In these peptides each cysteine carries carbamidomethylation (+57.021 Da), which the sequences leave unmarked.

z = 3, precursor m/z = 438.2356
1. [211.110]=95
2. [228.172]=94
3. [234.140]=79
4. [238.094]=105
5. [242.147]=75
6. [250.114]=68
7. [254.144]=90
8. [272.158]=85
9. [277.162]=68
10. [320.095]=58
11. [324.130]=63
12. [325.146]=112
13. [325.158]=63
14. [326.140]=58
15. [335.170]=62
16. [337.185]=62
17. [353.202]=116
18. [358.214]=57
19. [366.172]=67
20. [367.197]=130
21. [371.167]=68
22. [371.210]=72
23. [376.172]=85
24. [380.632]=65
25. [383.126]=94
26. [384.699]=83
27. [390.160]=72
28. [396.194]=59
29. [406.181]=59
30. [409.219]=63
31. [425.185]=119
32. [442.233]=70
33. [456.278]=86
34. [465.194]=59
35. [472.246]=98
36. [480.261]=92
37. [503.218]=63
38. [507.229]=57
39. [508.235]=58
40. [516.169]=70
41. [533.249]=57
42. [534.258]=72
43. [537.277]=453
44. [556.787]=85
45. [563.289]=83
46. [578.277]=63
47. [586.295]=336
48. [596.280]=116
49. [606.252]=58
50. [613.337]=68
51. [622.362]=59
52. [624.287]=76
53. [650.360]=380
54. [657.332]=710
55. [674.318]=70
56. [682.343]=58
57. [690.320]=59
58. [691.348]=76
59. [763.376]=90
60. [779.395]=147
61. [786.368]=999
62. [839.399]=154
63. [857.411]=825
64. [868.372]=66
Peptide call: SLAALAEANTHSK, probability 0.99
Molecular formula: C55H93N17O20
Precursor mass error: +5.1 ppm
Intensity explained: 43%
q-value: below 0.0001
Protein match: PHB granule-associated protein, phasin2 (CCNA_02242, A0A0H3CBK2)
Position in protein: 29-41
Residues whose order the peaks leave open: A4-L5, H11-K13
Peaks accounted for: 272.16 [b3], 371.21 [y3], 456.28 [b5], 472.25 [y4], 556.79 [y11++], 586.30 [y5], 613.34 [y12++], 657.33 [y6], 786.37 [y7], 839.40 [y8-H2O], 857.41 [y8]

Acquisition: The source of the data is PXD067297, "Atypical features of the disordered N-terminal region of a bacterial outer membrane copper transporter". Sample species: Caulobacter vibrioides NA1000. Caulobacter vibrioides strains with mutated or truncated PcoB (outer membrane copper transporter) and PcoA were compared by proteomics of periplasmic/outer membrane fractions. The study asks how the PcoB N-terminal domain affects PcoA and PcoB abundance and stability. Recorded for this sample: strain: NA1000; medium: PYE. The protease used was trypsin. Spectra from timsTOF Pro.